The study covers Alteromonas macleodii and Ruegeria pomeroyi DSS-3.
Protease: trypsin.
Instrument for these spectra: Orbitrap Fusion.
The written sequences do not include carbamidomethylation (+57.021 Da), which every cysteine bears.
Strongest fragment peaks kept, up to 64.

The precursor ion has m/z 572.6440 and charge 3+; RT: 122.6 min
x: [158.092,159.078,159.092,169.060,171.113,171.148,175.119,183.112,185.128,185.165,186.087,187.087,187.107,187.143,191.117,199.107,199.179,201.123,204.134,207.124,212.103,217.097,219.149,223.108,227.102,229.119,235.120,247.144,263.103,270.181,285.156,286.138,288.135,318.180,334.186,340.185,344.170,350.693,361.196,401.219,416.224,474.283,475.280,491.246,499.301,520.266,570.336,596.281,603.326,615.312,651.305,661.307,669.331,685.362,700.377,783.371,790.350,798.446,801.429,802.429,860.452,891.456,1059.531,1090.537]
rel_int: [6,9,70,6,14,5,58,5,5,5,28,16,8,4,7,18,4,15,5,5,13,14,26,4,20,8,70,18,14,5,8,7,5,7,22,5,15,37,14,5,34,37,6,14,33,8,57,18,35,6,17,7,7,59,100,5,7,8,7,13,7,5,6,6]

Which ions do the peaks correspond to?
175.119,y1 +R
499.301,y4 +PNI
570.336,y5 +A
685.362,y6 +D
798.446,y7 +L
247.144,b2 +FV
318.180,b3 +A
158.092,y1-17
219.149,a2
270.181,internal-VAV
286.138,internal-AVD
401.219,internal-TWL
159.092,immonium W

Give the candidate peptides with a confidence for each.
FVAVDVTWLDAPNIR
Confidence: confident, 99%
Further peaks fit a co-eluting peptide: ANVVGLVGLVENMPSGR, charge 3, m/z 571.31; its peaks: b2 186.087, b3 285.156, y4 416.224, y6 661.307, y7 790.350, y10 1059.531